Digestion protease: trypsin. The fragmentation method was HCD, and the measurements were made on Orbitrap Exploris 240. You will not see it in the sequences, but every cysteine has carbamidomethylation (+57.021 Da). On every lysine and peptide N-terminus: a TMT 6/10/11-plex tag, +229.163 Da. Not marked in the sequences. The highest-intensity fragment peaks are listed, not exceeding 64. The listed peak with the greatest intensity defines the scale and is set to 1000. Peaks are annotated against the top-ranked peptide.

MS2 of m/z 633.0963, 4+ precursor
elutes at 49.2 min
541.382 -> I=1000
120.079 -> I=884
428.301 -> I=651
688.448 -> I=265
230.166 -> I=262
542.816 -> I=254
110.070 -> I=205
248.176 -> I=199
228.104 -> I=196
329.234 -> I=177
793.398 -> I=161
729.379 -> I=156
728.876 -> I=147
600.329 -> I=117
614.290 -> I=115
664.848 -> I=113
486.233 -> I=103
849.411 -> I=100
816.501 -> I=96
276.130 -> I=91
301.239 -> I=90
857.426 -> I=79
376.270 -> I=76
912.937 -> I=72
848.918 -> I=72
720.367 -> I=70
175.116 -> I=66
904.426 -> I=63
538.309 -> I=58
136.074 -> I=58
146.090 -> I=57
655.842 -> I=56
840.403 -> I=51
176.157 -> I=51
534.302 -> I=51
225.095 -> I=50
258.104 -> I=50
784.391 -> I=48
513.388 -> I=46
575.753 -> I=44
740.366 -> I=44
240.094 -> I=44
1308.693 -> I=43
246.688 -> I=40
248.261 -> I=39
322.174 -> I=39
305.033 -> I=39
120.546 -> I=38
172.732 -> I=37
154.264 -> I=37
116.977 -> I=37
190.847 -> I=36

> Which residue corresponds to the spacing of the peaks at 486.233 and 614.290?
The match is glutamine (Q): gap 128.057, residue mass 128.059.

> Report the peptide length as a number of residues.
Residues: 17.

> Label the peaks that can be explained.
y1 +R: 175.116
y4 +SHS: 486.233
y5 +Q: 614.290
y7++ +KI: 542.816
y8++ +N(deam): 600.329
y9++ +E: 664.848
y10++ +Q: 728.876
y11++ +E: 793.398
y12++ +Q: 857.426
b1 +V: 329.234
b2 +V: 428.301
b3 +I: 541.382
b4 +F: 688.448
b5 +Q: 816.501
y7-NH3++: 534.302
y9-H2O++: 655.842
y10-NH3++: 720.367
y11-H2O++: 784.391
y12-NH3++: 848.918
y13-NH3++: 912.937
a1: 301.239
a3: 513.388
internal-SH: 225.095
internal-QE-H2O: 240.094
internal-QE: 258.104
internal-FQ: 276.130
immonium H: 110.070
immonium F: 120.079
whole tag: 230.166
y10++ isotope: 729.379

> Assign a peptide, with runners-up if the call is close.
VVIFQQEQEN(deam)KIQSHSR, 90%

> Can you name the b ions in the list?
b1, b2, b3, b4 and b5.

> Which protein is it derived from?
Serine/threonine-protein phosphatase 2A 55 kDa regulatory subunit B alpha isoform (Ppp2r2a, Q6P1F6), residues 52 to 68.

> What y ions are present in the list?
y1, y4, y5, y7, y8, y9, y10, y11 and y12.

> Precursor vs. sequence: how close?
The calculated value is m/z 633.1011, and the resulting error is -7.6 ppm.